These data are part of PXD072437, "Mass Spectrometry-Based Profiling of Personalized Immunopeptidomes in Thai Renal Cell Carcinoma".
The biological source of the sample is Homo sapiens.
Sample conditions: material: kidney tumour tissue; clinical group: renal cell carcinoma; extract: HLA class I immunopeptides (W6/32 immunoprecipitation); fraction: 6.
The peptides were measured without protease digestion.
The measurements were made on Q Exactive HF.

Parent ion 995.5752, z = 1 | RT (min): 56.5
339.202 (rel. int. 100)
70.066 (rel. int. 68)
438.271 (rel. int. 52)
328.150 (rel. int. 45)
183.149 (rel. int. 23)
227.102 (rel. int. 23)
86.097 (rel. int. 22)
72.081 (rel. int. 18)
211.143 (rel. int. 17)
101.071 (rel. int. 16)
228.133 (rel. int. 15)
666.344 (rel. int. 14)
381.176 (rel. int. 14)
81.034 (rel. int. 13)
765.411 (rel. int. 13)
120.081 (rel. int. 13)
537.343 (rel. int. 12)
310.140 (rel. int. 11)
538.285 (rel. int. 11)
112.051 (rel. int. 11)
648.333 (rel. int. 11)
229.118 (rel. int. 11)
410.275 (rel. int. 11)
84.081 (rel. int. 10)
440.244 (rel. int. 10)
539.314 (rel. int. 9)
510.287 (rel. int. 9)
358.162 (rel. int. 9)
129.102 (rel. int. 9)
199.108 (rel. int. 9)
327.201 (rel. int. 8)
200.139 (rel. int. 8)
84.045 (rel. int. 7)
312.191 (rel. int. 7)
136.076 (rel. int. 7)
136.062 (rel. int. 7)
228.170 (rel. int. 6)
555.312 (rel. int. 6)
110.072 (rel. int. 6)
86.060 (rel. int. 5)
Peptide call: PETPIQVVL
How sure: confident
Elemental formula: C46H78N10O14; Calculated monoisotopic mass: 994.5699 Da; Mass error: -2.0 ppm; Bond coverage: 5 of 8; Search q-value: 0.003; Order not fixed by the main ion series: P1-E2, P4-I5, V8-L9
Annotated peaks: P immonium 70.066; V immonium 72.081; E-H2O immonium 84.045; L/I immonium 86.097; Q immonium 101.071; a2 199.108; b2 227.102; internal TPI 312.191; internal QVV 327.201; b3 328.150; internal PIQ 339.202; internal PIQV 438.271; a5 510.287; b5 538.285; b6-H2O 648.333; b6 666.344; b7 765.411